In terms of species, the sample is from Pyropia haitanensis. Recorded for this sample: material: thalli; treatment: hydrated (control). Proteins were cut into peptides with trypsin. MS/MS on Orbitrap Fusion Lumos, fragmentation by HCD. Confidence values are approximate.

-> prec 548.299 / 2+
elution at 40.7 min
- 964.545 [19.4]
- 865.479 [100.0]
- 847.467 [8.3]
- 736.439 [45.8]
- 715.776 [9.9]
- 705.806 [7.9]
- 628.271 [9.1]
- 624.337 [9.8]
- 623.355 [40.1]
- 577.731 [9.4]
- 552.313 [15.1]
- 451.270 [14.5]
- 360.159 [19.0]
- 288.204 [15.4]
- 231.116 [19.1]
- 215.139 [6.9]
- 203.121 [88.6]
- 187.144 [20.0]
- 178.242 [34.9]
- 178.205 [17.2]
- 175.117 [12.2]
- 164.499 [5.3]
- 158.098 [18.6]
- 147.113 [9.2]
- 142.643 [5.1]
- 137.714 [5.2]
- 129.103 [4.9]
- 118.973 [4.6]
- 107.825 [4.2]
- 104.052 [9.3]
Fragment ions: y1 +R 175.117, y2 +I 288.204, y3 +Y 451.270, y4 +T 552.313, y5 +A 623.355, y6 +I 736.439, y7 +E 865.479, y8 +V 964.545, b2 +MV 231.116, b3 +E 360.159, y7-18 847.467, a2 203.121, imm(M) 104.052
Proposed sequence: MVEIATYIR [more likely than not]; else MVELATYIR [less likely]
The sequence fits with Ile and with Leu.